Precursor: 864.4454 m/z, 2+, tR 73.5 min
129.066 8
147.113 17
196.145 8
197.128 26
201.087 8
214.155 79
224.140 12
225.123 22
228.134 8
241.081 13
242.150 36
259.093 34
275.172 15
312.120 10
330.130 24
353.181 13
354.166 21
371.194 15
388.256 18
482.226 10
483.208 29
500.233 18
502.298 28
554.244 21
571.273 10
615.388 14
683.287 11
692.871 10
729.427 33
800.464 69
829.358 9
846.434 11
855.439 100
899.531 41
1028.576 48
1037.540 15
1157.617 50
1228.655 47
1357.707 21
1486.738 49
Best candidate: QIEEAEEVANLNLQK (confident)
Theoretical neutral mass: 1726.8737 Da
Mass error: +1.4 ppm
Backbone bonds with an ion: 13 of 14
Protein's organism: Pristionchus pacificus
Neutral mass: 1726.876 Da
Stretches of unproven order: Q1-I2
Fragment ions: 147.113: y1; 201.087: EA internal; 214.155: a2; 224.140: b2-H2O; 225.123: b2-NH3; 228.134: NL internal; 241.081: EE-H2O internal; 242.150: b2; 259.093: EE internal; 275.172: y2; 312.120: EEA-H2O internal; 330.130: EEA internal; 353.181: b3-H2O; 354.166: b3-NH3; 371.194: b3; 388.256: y3; 482.226: b4-H2O; 483.208: b4-NH3; 500.233: b4; 502.298: y4; 554.244: b5-NH3; 571.273: b5; 615.388: y5; 683.287: b6-NH3; 729.427: y6; 800.464: y7; 829.358: b7; 855.439: prec-H2O^2+; 899.531: y8; 1028.576: y9; 1157.617: y10; 1228.655: y11; 1357.707: y12; 1486.738: y13

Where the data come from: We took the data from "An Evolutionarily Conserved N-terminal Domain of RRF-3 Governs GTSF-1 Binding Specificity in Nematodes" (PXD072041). The study's record names Caenorhabditis briggsae and Pristionchus pacificus. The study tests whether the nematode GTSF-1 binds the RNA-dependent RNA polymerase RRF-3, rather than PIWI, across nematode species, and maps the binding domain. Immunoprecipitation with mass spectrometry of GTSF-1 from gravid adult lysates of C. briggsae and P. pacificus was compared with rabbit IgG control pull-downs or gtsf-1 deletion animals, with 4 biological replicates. Conditions of this sample: material: whole animals (gravid adults); genotype: wild type; treatment: IgG control (rabbit IgG); time: adult; extract: immunoprecipitation. Digestion was done with trypsin. Instrument: Q Exactive Plus; fragmentation: HCD.